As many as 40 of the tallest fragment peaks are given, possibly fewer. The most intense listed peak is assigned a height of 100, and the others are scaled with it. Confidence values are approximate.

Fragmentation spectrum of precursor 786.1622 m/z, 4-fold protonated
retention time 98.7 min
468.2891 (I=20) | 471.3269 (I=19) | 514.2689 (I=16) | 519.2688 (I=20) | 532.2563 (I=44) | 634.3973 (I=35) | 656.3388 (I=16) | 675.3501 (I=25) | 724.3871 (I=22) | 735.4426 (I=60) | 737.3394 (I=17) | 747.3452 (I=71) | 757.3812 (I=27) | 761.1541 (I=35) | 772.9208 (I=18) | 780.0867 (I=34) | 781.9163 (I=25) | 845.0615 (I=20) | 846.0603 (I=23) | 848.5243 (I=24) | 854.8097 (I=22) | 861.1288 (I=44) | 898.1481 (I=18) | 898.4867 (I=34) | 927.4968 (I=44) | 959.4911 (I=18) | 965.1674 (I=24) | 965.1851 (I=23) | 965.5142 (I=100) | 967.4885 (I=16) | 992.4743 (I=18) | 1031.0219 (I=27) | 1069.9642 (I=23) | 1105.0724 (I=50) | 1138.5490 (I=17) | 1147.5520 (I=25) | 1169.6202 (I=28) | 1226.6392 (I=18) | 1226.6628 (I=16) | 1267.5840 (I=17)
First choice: TFNSVE[Methyl]IKPE[Methyl]MVGHYLGEFSITYKPVK (20%); alternatively TFNSVEIK[Methyl]PE[Methyl]MVGHYLGEFSITYKPVK (5%)
Ion assignments, assuming the first:
m/z 468.29: y8²⁺
m/z 471.33: y4
m/z 634.40: y5
m/z 735.44: y6
m/z 772.92: y13²⁺
m/z 781.92: precursor-NH3⁴⁺
m/z 848.52: y7
m/z 898.15: y23³⁺
m/z 898.49: y23³⁺ iso1
m/z 965.19: y25³⁺
m/z 1105.07: y19²⁺
m/z 1138.55: b20-H2O²⁺
m/z 1147.55: b20²⁺

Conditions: This sample is of Adineta vaga origin. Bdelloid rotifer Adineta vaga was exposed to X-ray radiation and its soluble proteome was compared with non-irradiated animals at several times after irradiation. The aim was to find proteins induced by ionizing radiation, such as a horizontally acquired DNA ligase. Digestion of the proteins employed trypsin. Analysis was carried out on timsTOF Pro.